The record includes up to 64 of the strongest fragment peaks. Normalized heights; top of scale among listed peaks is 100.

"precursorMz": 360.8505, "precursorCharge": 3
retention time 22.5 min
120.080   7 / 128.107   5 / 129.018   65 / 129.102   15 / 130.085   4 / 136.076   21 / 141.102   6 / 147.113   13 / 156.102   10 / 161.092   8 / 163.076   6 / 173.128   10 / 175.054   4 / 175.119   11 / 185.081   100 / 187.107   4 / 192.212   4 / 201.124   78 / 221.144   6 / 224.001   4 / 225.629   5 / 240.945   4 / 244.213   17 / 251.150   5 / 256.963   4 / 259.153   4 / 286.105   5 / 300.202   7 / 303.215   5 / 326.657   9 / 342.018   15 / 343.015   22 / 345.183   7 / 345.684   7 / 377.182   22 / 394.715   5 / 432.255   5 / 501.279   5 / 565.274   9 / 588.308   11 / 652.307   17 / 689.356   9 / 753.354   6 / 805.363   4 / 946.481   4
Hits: {"DIVTSDM[Oxidation]KR": "99%"}
PTMs: oxidation on M7 | Formula: C43H77N13O17S | Matched intensity: 32% | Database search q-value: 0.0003 | Observed mass: 1079.530 Da
Annotated peaks: 175.119 is y_1; 201.124 is a_2; 225.629 is y_3²⁺; 303.215 is y_2; 326.657 is y_5²⁺; 345.183 is y_6-CH4SO²⁺; 377.182 is y_6²⁺; 501.279 is y_4-CH4SO; 565.274 is y_4; 588.308 is y_5-CH4SO; 652.307 is y_5; 689.356 is y_6-CH4SO; 753.354 is y_6

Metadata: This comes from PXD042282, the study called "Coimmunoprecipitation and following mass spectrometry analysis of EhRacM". Sample source (organism): Entamoeba histolytica HM-1:IMSS. The sample: strain: HM-1:IMSS; material: trophozoites; genotype: HA-EhRacM overexpression; treatment: DSP crosslinking; medium: BIS medium; extract: anti-HA co-immunoprecipitation eluate. Peptides were generated by digestion with trypsin. What were the spectra measured on? Orbitrap Fusion Lumos.